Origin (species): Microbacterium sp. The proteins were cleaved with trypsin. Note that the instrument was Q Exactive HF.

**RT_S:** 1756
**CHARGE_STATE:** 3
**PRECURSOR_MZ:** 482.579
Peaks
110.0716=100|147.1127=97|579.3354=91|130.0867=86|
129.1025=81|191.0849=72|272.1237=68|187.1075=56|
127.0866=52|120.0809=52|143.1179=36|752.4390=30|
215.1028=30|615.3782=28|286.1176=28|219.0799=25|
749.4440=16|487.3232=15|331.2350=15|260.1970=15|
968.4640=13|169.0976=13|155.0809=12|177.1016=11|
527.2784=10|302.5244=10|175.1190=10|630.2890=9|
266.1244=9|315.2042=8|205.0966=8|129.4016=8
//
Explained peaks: 147.11 -> y1 +K; 260.20 -> y2 +I; 331.24 -> y3 +A; 487.32 -> y5 +GV; 615.38 -> y6 +Q; 752.44 -> y7 +H; 219.08 -> b2 +M[+15.9949]A; 129.10 -> y1-H2O; 130.09 -> y1-NH3; 155.08 -> b2-CH4SO; 630.29 -> b7-CH4SO; 191.08 -> a2; 177.10 -> int GF-CO; 205.10 -> int GF; 266.12 -> int HQ; 272.12 -> int DGV; 110.07 -> immonium H; 120.08 -> immonium F
Best hit: M[+15.9949]AGFDGVHQGVAIK
Confidence: moderate
Next best: M[+15.9949]AGFDGVHQGVALK, very low
These differ only by I and L, which have the same mass.